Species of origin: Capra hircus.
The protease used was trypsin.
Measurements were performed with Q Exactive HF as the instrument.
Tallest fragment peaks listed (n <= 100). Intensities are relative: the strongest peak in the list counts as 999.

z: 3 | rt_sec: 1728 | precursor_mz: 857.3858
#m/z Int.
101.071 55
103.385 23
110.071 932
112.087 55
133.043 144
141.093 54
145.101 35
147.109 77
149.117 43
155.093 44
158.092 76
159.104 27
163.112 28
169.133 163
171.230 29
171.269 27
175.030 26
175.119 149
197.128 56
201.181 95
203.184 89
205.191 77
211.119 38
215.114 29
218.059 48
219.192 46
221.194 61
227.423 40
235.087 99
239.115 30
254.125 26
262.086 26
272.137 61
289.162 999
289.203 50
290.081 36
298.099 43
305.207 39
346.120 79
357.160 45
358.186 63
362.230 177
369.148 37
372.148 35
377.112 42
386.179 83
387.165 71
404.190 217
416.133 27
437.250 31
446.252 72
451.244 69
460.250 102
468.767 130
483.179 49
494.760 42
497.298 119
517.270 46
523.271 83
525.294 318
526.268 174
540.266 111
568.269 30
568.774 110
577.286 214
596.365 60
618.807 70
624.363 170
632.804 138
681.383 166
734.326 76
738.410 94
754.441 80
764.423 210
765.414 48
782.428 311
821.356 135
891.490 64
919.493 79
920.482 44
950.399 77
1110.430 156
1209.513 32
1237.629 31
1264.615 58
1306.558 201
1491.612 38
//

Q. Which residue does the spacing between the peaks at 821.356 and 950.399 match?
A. Observed difference: 129.043. Matching residue: glutamate (E). Residue mass: 129.043.

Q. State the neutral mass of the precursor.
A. 2569.136 Da. Working: subtract the proton mass 1.00728 from the m/z, then multiply by 3.

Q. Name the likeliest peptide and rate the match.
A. (+304.21)-GYVGTHC(+57.02)GQPVC(+57.02)ESGC(+57.02)LN(+0.98)GGR (99%)

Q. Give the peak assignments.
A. [(101.071, "immonium Q"), (110.071, "immonium H"), (112.087, "immonium R-NH3"), (133.043, "immonium C(cam)"), (158.092, "y1-NH3"), (169.133, "int(PV-CO)"), (175.119, "y1"), (197.128, "int(PV)"), (211.119, "int(TH-CO)"), (215.114, "y2-NH3"), (218.059, "int(C(+57.02)G)"), (239.115, "int(TH)"), (262.086, "int(C(+57.02)E-CO)"), (272.137, "y3-NH3"), (289.162, "y3"), (290.081, "int(C(+57.02)E)"), (298.099, "int(HC(+57.02))"), (346.120, "int(C(+57.02)GQ)"), (357.160, "int(PVC(+57.02))"), (362.230, "b1"), (377.112, "int(C(+57.02)ES)"), (386.179, "y4-H2O"), (387.165, "y4-NH3"), (404.190, "y4"), (451.244, "b6-H2O++"), (460.250, "b6++"), (483.179, "int(HC(+57.02)GQ)"), (497.298, "a2"), (517.270, "y5"), (525.294, "b2"), (540.266, "b7++"), (568.774, "b8++"), (596.365, "a3"), (624.363, "b3"), (632.804, "b9++"), (681.383, "b4"), (734.326, "y7"), (754.441, "a5"), (764.423, "b5-H2O"), (782.428, "b5"), (821.356, "y8"), (919.493, "b6"), (950.399, "y9"), (1110.430, "y10"), (1209.513, "y11"), (1264.615, "b9"), (1306.558, "y12"), (1491.612, "y14")]

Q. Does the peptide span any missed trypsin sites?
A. No site was missed.

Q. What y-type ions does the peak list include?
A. y1, y3, y4, y5, y7, y8, y9, y10, y11, y12 and y14.

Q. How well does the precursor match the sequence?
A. Theoretical m/z = 857.3878, thus error = -2.3 ppm.

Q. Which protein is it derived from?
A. Fibrillin-1 (A0A8C2NW57), residues 139 to 159; number of other genes with the same peptide: 1.